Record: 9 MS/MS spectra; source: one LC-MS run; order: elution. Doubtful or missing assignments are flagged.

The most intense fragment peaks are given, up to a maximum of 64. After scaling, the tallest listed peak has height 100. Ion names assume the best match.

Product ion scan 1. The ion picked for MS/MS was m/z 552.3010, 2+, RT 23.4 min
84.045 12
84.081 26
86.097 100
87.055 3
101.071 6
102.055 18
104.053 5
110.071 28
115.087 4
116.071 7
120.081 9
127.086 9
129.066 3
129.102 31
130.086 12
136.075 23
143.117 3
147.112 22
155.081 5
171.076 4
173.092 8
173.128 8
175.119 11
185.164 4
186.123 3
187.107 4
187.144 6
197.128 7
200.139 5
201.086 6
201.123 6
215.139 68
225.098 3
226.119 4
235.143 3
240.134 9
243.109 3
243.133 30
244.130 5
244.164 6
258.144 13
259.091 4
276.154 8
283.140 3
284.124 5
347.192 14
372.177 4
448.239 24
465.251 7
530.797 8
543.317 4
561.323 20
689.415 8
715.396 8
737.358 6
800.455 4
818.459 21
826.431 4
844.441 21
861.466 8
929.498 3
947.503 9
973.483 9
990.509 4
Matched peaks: immonium E-H2O 84.045 | immonium K-NH3 84.081 | immonium L/I 86.097 | immonium E 102.055 | y1-H2O 129.102 | y1-NH3 130.086 | y1 147.112 | internal TA-H2O 155.081 | internal TA 173.092 | internal AE 201.086 | a2 215.139 | b2 243.133 | y2-H2O 258.144 | internal EE 259.091 | y2 276.154 | y3 347.192 | b3 372.177 | y4 448.239 | y5-H2O 543.317 | y5 561.323 | y6-NH3 715.396 | y7-NH3 844.441 | y7 861.466 | y8-NH3 973.483 | y8 990.509
Proposed peptide: LEEK(carb)LTAEK
Confidence in the match: 60%
Alternatives: (carb)-LEEKLTAEK [30%]
The peaks do not settle the modification site.

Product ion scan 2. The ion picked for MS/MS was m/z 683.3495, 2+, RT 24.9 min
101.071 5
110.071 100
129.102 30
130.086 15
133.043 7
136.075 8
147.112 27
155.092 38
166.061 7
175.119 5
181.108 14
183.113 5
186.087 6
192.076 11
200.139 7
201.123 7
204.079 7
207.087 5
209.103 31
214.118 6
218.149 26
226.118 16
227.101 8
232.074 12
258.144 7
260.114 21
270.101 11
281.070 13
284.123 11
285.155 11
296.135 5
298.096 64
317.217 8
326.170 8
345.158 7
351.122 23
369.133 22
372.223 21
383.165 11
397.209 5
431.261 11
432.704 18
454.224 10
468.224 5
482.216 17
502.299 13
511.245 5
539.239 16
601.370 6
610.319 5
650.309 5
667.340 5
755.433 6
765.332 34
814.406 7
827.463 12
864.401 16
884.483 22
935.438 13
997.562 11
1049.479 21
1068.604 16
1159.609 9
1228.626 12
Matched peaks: immonium H 110.071 | y1-H2O 129.102 | y1-NH3 130.086 | immonium C(cam) 133.043 | y1 147.112 | internal AN 186.087 | y2-H2O 200.139 | y2-NH3 201.123 | internal C(cam)A-CO 204.079 | internal NV 214.118 | y2 218.149 | internal PE 227.101 | internal C(cam)A 232.074 | a2 270.101 | internal GPE 284.123 | internal VAN 285.155 | b2 298.096 | y3 317.217 | internal PEV 326.170 | internal C(cam)AL 345.158 | b3-H2O 351.122 | b3 369.133 | internal LGPE 397.209 | y4 431.261 | b8++ 432.704 | a4 454.224 | b9++ 468.224 | b4 482.216 | y5 502.299 | a5 511.245 | b5 539.239 | y6 601.370 | internal PEVANV 610.319 | b7 765.332 | y8 827.463 | b8 864.401 | y9 884.483 | b9 935.438 | y10 997.562 | b10 1049.479 | y11 1068.604 | y12 1228.626
Proposed peptide: HC(cam)ALGPEVANVAK
Confidence in the match: 99%
Alternatives: nothing close
Elemental formula: C58H96N18O18S; Protein's organism: Homo sapiens

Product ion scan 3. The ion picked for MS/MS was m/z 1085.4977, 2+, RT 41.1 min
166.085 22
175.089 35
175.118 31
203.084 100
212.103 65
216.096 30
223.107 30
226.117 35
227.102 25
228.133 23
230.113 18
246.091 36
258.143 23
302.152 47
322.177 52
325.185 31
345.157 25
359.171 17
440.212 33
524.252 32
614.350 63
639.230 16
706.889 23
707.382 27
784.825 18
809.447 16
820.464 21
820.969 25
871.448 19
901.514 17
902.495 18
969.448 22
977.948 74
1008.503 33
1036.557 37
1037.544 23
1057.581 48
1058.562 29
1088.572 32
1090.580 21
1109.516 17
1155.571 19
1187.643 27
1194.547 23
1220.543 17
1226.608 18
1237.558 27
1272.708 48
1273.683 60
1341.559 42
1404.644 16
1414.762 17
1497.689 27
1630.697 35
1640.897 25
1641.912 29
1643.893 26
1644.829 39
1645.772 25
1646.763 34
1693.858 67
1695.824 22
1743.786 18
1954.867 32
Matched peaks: b2 216.096 | y2-NH3 258.143 | internal PNL 325.185 | internal PNLD 440.212 | y5 614.350 | y7 871.448 | y16++ 977.948 | y8 1008.503 | y9 1155.571 | y10 1226.608 | y13 1630.697 | y14 1743.786 | y16 1954.867
Proposed peptide: SQPNLDT(fo)C(cam)AFHEQPELQK
Confidence in the match: 40%
Alternatives: another sequence or form [60%]

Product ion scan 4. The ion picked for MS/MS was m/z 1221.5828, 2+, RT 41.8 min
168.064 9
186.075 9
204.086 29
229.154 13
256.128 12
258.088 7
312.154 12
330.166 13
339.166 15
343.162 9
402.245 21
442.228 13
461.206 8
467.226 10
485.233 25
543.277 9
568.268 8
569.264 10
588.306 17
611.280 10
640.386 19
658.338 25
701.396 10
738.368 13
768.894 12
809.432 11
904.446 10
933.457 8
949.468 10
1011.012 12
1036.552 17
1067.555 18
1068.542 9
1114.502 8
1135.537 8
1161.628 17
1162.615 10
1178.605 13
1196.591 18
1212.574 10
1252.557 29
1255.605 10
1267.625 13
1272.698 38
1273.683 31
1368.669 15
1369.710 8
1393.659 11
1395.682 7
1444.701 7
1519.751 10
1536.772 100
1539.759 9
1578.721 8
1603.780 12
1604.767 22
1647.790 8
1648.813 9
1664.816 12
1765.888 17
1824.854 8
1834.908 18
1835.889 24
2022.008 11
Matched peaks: internal APS 256.128 | internal DQV 343.162 | y3 402.245 | internal PSATQ 485.233 | y5 588.306 | y6 701.396 | y14++ 768.894 | y8-NH3 949.468 | y19++ 1011.012 | y9 1067.555 | y10-H2O 1178.605 | y10 1196.591 | y11 1267.625 | y12 1368.669 | y14-NH3 1519.751 | y14 1536.772 | y15-NH3 1647.790 | y15 1664.816 | y16 1765.888
Proposed peptide: MC(cam)GAPSATQPATAETQHIADQVR with an M+2 precursor
Confidence in the match: 90%
Alternatives: nothing close
Elemental formula: C99H162N32O36S2; Protein's organism: Homo sapiens

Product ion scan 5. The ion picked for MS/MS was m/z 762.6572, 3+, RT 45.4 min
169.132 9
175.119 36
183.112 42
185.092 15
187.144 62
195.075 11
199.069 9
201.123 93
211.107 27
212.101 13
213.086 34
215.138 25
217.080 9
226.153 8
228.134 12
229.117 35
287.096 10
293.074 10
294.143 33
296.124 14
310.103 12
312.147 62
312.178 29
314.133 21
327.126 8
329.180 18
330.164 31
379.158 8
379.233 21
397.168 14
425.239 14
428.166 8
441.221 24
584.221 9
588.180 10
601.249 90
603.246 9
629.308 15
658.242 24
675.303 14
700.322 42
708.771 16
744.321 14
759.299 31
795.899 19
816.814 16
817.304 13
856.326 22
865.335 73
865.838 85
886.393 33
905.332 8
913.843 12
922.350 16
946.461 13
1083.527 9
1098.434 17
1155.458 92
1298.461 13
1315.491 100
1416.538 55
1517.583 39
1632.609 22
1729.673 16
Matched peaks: y1 175.119 | internal PD-CO 185.092 | internal TI-CO 187.144 | internal DT-H2O 199.069 | a2 201.123 | b2-H2O 211.107 | internal NP 212.101 | internal PD 213.086 | internal TI 215.138 | internal DT 217.080 | internal IN 228.134 | b2 229.117 | internal PDT-H2O 296.124 | y2 312.178 | internal PDT 314.133 | internal NPD 327.126 | internal TIN 329.180 | b3 330.164 | b4-H2O 425.239 | y3 441.221 | y4-NH3 584.221 | y4 601.249 | y10++ 658.242 | y5 700.322 | y11++ 708.771 | y12++ 759.299 | y13++ 816.814 | y14-H2O++ 856.326 | y14++ 865.335 | y14++ 13C 865.838 | y6 886.393 | y15-NH3++ 913.843 | y15++ 922.350 | y8 1098.434 | y9 1155.458 | y10-NH3 1298.461 | y10 1315.491 | y11 1416.538 | y12 1517.583 | y13 1632.609 | y14 1729.673
Proposed peptide: EVTINPDTTC(cam)GN(-nh3)DWVC(cam)EHR
Confidence in the match: 75%
Alternatives: another sequence or form [25%]

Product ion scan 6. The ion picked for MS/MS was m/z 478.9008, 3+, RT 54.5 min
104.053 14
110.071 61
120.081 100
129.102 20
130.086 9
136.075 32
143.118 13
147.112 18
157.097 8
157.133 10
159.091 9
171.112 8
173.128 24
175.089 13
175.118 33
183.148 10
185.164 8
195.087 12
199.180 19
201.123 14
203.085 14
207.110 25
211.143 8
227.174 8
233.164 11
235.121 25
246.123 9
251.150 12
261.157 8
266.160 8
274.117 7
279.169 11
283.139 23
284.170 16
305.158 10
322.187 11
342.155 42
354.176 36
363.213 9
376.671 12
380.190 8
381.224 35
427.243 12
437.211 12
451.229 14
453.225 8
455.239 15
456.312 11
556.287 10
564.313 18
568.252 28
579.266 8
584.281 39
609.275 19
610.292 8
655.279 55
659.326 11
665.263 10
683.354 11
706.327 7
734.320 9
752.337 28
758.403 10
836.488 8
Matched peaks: immonium M 104.053 | immonium H 110.071 | immonium F 120.081 | y1 175.118 | internal GH 195.087 | internal HL 251.150 | y2-NH3 305.158 | y2 322.187 | b3 342.155 | y6++ 376.671 | internal HLE 380.190 | a4 427.243 | internal GHLE 437.211 | y3 453.225 | b4 455.239 | a5 556.287 | y4 568.252 | b5 584.281 | y5 655.279 | b6 683.354 | y6-H2O 734.320 | y6 752.337
Proposed peptide: FGHLEVPSS(fo)MFR
Confidence in the match: 85%
Alternatives: another sequence or form [15%]
Elemental formula: C65H95N17O18S; Protein's organism: Homo sapiens

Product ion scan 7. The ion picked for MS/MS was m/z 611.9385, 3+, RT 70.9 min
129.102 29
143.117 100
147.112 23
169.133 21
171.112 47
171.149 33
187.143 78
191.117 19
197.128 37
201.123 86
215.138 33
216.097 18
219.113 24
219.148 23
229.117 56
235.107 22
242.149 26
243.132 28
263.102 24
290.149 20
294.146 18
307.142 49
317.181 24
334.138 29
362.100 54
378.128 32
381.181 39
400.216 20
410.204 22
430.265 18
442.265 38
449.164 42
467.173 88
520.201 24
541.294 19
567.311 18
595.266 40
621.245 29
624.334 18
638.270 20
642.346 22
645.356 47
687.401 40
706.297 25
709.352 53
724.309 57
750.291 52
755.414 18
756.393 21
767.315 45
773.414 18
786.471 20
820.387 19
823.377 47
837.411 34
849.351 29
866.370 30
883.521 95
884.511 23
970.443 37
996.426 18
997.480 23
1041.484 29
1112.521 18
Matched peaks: none
Proposed peptide: none found

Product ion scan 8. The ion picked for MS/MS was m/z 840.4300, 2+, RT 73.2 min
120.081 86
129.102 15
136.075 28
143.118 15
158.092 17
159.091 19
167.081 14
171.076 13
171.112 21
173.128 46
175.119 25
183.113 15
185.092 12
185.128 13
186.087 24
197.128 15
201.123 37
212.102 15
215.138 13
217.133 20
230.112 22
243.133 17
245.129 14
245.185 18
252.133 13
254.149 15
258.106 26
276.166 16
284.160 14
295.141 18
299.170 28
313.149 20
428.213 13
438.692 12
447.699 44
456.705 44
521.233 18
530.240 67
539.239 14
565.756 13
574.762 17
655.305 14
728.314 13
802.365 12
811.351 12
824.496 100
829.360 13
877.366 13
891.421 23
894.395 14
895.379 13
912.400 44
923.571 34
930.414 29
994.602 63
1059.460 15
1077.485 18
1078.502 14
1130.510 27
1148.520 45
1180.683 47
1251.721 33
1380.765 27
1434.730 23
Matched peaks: immonium F 120.081 | a2 230.112 | y2 245.185 | b2 258.106 | internal PSQ-H2O 295.141 | internal PSQ 313.149 | b7 728.314 | b8-H2O 811.351 | b8 829.360 | b9-H2O 912.400 | b9 930.414 | b10-H2O 1059.460 | b10 1077.485 | b11-H2O 1130.510 | b11 1148.520
Proposed peptide: QEPSQGTTTFAVTSIL
Confidence in the match: 90%
Alternatives: nothing close
Elemental formula: C73H118N18O27; Protein's organism: Homo sapiens

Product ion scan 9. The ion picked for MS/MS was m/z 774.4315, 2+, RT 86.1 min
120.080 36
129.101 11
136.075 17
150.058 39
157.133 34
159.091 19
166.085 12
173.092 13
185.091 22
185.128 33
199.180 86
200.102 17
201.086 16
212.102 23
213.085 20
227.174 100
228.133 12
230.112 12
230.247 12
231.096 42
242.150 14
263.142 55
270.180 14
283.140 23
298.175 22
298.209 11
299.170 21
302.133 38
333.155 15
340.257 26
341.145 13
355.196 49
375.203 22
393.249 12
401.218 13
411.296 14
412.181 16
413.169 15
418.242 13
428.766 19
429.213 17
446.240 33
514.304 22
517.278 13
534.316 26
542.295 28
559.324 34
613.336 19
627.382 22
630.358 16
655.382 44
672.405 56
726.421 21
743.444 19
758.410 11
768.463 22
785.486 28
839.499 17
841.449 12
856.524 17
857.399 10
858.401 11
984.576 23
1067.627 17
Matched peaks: immonium F 120.080 | y1 150.058 | a2 199.180 | b2 227.174 | y2 263.142 | internal LLA 298.209 | internal LAN 299.170 | internal TEA 302.133 | internal ANF 333.155 | b3 340.257 | internal NFL 375.203 | b4 411.296 | internal LANF 446.240 | b6-NH3 655.382 | b6 672.405 | b7-NH3 768.463 | b7 785.486 | b8-NH3 839.499 | b8 856.524 | b9 984.576 | b10-H2O 1067.627
Proposed peptide: ILLANFLAQTEALM
Confidence in the match: 99%
Alternatives: nothing close
Elemental formula: C71H118N16O20S; Protein's organism: Homo sapiens

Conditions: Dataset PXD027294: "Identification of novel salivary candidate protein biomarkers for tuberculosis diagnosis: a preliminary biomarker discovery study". Taxonomy: Homo sapiens. Experimental condition: material: saliva. Proteins were subjected to digestion with trypsin. Fragmentation by HCD; spectra measured on Q Exactive.